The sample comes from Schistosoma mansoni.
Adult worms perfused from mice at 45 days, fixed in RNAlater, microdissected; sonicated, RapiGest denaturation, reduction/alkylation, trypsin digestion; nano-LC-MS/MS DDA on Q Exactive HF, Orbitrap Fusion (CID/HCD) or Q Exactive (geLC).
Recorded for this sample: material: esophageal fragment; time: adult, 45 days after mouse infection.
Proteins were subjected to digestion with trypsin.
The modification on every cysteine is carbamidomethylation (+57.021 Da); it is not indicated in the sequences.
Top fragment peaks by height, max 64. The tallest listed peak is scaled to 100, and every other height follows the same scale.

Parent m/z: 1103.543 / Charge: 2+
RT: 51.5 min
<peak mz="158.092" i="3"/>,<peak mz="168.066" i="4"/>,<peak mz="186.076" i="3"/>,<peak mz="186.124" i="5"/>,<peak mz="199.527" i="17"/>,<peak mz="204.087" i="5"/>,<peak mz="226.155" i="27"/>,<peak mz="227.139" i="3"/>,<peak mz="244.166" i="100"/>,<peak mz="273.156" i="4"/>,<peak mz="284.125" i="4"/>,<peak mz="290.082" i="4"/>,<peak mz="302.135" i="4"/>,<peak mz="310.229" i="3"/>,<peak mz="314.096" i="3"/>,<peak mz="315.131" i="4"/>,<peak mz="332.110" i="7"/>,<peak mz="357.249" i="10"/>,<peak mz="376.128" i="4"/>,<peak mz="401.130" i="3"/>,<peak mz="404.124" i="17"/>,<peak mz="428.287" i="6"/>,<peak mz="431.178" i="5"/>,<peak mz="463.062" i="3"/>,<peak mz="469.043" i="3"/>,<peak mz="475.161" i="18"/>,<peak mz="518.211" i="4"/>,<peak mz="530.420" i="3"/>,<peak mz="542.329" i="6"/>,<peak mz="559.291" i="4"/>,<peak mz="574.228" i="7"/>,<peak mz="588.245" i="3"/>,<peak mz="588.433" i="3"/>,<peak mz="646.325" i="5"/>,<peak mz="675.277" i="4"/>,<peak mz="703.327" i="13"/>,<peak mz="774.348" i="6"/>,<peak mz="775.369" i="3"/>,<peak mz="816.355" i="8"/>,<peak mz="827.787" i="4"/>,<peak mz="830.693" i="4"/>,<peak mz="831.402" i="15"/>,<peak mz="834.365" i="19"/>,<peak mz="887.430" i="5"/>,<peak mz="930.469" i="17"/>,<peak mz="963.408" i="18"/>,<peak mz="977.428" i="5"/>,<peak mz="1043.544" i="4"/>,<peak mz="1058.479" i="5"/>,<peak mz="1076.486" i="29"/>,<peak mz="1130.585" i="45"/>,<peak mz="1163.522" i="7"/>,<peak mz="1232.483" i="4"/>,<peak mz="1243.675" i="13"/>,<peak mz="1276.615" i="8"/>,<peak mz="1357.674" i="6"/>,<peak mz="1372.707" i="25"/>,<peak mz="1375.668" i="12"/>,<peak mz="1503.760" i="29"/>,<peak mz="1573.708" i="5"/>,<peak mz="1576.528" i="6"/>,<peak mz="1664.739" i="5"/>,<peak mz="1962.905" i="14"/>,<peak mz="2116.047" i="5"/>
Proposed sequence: VSDESGKMEISLVCENALPK (0.99)
Modifications: only the fixed ones
Chemical formula: C92H156N24O34S2
Matched intensity: 81%
Bonds covered: 14 of 19
Protein match: Putative gelsolin (G4VIJ1)
Location: 277-296
Residues the ladder does not order: V1-D3, G6-K7, C14-E15, P19-K20
Marked peaks: 186.124 -> int GK | 226.155 -> y2-H2O | 227.139 -> y2-NH3 | 244.166 -> y2 | 273.156 -> int SGK | 284.125 -> b3-H2O | 290.082 -> int CE | 302.135 -> b3 | 314.096 -> int SDE-H2O | 315.131 -> int ENA | 332.110 -> int SDE | 357.249 -> y3 | 404.124 -> int CEN | 428.287 -> y4 | 431.178 -> b4 | 475.161 -> int CENA | 518.211 -> b5 | 542.329 -> y5 | 703.327 -> b7 | 816.355 -> b8-H2O | 831.402 -> y7 | 834.365 -> b8 | 930.469 -> y8 | 963.408 -> b9 | 1043.544 -> y9 | 1058.479 -> b10-H2O | 1076.486 -> b10 | 1130.585 -> y10 | 1163.522 -> b11 | 1243.675 -> y11 | 1276.615 -> b12 | 1357.674 -> b13-H2O | 1372.707 -> y12 | 1375.668 -> b13 | 1503.760 -> y13 | 1664.739 -> b15 | 1962.905 -> b18